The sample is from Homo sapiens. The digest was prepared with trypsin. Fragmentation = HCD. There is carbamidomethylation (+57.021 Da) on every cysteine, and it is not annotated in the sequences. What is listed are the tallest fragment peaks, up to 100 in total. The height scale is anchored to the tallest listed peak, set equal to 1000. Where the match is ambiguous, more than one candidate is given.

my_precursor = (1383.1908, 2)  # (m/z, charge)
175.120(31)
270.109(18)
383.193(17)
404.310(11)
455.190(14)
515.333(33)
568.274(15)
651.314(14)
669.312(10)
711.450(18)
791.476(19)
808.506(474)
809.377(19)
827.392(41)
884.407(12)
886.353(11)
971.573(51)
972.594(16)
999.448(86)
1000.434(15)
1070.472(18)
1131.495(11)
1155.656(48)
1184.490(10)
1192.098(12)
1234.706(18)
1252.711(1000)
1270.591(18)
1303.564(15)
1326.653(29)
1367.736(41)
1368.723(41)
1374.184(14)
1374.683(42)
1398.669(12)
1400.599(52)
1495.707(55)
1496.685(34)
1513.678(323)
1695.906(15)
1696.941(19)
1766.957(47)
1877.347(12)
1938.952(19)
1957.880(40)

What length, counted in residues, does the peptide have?
27 residues in total.

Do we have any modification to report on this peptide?
No, none.

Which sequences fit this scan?
- LPGDGQTSAGDASLQDPPSYPPVQVIR, near certain

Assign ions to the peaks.
y11 = 1252.711 | y7 = 808.506 | b16 = 1513.678 | b11 = 999.448 | y8 = 971.573 | y10 = 1155.656 | y16 = 1766.957 | prec-17^2 = 1374.683 | b9 = 827.392 | y12 = 1367.736 | b20 = 1957.880 | y4 = 515.333 | y1 = 175.120 | y26^2 = 1326.653 | y7-17 = 791.476 | b9-18 = 809.377 | y6 = 711.450 | y11-18 = 1234.706 | b12 = 1070.472 | b14 = 1270.591 | int. PGD = 270.109 | b4 = 383.193 | b6 = 568.274 | y15 = 1695.906 | int. PGDGQ = 455.190 | prec-18^2 = 1374.184 | b7-18 = 651.314 | b10 = 884.407 | y23^2 = 1192.098 | b15 = 1398.669 | b7 = 669.312

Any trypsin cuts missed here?
The peptide contains none.

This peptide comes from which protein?
Transmembrane protein 44 (TMEM44, Q2T9K0), residues 394 to 420.

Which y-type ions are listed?
y1, y4, y6, y7, y8, y10, y11, y12, y15, y16, y23 and y26.